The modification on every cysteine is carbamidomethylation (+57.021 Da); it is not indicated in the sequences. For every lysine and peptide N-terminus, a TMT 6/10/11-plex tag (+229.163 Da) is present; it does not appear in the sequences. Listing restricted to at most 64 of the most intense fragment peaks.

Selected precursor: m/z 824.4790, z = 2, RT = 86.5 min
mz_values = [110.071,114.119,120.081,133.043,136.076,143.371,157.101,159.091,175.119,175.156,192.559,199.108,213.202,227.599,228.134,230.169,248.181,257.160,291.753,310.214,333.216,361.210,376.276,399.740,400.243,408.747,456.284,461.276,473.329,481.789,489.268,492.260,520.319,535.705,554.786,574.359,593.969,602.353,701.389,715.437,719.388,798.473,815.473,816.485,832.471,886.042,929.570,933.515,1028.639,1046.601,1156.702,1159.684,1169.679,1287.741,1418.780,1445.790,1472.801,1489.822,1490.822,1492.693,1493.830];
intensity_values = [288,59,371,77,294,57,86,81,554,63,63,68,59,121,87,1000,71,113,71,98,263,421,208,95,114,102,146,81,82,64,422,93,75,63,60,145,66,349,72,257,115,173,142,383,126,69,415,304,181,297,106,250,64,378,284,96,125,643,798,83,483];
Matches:
  MQLLTLVQSMVR | 0.99
Modified residues: only the fixed ones; Formula: C69[13C]4H131N18[15N]O19S2; Observed mass: 1646.943 Da; Stretches of unproven order: S9-V11
Peak labels: y1 (175.119), y4 (492.260), y6 (719.388), y7 (832.471), y8 (933.515), y9 (1046.601), y10 (1159.684), y11 (1287.741), b1 (361.210), b2 (489.268), b3 (602.353), b4 (715.437), b5 (816.485), b6 (929.570), b7 (1028.639), b8 (1156.702), y2-NH3 (257.160), b5-H2O (798.473), a1 (333.216), a2 (461.276), a3 (574.359), prec-H2O²⁺ (815.473), int. VQ (228.134), int. QLLT (456.284), whole tag (230.169)

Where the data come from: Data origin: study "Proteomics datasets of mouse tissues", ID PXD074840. Sample origin: Mus musculus. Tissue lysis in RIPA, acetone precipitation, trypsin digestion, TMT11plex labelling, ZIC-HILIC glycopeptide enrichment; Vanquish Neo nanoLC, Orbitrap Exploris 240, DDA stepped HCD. Conditions of this sample: strain: C57BL/6N; sex: male and female mixed in TMT set. Digest: trypsin. The spectra come from Orbitrap Exploris 240, and fragmentation was by HCD.